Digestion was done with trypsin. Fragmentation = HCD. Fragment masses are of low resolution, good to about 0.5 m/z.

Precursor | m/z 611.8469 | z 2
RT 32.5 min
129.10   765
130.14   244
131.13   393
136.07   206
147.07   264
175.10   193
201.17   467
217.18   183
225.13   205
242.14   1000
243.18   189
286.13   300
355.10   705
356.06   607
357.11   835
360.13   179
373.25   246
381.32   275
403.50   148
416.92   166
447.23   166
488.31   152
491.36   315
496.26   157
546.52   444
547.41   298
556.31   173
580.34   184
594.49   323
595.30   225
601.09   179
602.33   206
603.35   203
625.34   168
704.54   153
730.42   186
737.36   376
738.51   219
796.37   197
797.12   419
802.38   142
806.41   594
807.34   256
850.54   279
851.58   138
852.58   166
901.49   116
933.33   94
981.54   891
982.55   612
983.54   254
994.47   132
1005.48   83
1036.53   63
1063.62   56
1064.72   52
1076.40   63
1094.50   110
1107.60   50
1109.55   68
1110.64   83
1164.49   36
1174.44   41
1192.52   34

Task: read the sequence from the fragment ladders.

Given a precursor m/z of 611.8469 and a charge of 2+, the neutral mass equals 1221.679 Da.

y ladder (C-terminus first), start = water + proton (19.018):
y1 147.07: +128.05 = K/Q
y ion 381.32: +234.25 = a gap of unknown composition
y ion 496.26: +114.94 = D
y ion 737.36: +241.10 = possibly K/Q + L/I (order not shown)
y ion 850.54: +113.18 = L/I
y ion 981.54: +131.00 = M
y ion 1109.55: +128.01 = K/Q
From the last y ion to the whole peptide (MH+): 113.14 = L/I

b series, N-terminal end first, starting from the mass of a proton (1.007):
b2 242.14: +241.13 = possibly K/Q + L/I (order not shown)
b3 373.25: +131.11 = M
b ion 1005.48: +632.23 = a gap of unknown composition
b ion 1076.40: +70.92 = A
The last b ion falls 128.28 short of MH+ minus water, which corresponds to K/Q

b 1005.48 plus y 381.32 differs from the neutral mass plus two protons by 163.11 = Y

These singly charged ions give only part of the sequence: L(K/Q)ML[gap 241.10]DYA(K/Q). L stands for leucine or isoleucine, which have the same mass.

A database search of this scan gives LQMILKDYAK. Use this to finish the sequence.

- LK: calculated 241.179, observed 241.10
Total: 1221.679 Da calculated, 1221.679 Da from the precursor.

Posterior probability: 99%
Assigned peaks: {"129.10": "y1-H2O", "136.07": "immonium Y", "147.07": "y1", "201.17": "y2-NH3", "225.13": "b2-NH3", "242.14": "b2", "355.10": "b3-H2O", "373.25": "b3", "381.32": "y3", "416.92": "y7-H2O 2+", "491.36": "y8 2+", "496.26": "y4", "737.36": "y6", "738.51": "y6 iso1", "850.54": "y7", "851.58": "y7 iso1", "981.54": "y8", "982.55": "y8 iso1", "1005.48": "b8", "1076.40": "b9", "1109.55": "y9"}